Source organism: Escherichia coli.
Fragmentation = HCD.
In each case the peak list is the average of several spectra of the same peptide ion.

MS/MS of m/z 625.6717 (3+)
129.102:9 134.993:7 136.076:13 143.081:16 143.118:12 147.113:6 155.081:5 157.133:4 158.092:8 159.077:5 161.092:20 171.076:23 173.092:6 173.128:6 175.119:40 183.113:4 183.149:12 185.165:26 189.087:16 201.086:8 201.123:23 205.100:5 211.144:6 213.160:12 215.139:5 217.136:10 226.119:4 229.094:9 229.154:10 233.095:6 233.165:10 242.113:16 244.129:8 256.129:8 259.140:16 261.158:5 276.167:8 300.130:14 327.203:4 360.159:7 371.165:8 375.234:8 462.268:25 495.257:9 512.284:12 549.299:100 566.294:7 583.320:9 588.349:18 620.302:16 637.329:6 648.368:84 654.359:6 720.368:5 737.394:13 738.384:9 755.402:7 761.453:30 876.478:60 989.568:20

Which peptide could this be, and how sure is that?
LVNNAAATMIDIVSSVTR, probability 99%

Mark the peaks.
int(AA) at 143.081, int(AT-H2O) at 155.081, y1-NH3 at 158.092, int(AT) at 173.092, int(VT-CO) at 173.128, y1 at 175.119, int(VT-H2O) at 183.113, a2 at 185.165, int(VT) at 201.123, int(TM-CO) at 205.100, b2 at 213.160, int(AAT-H2O) at 226.119, int(NN) at 229.094, int(TM) at 233.095, int(AAT) at 244.129, y2-NH3 at 259.140, y2 at 276.167, int(NNA) at 300.130, b3 at 327.203, int(MID) at 360.159, int(NNAA) at 371.165, y3 at 375.234, y4 at 462.268, b5-NH3 at 495.257, b5 at 512.284, y5 at 549.299, b6-NH3 at 566.294, b6 at 583.320, b7-NH3 at 637.329, y6 at 648.368, b7 at 654.359, b8-H2O at 737.394, b8-NH3 at 738.384, b8 at 755.402, y7 at 761.453, y8 at 876.478, y9 at 989.568

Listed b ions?
b2, b3, b5, b6, b7 and b8.

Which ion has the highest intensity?
The peak at m/z 549.299 comes from y5, that is, the last 5 residues (SSVTR), charge 1+.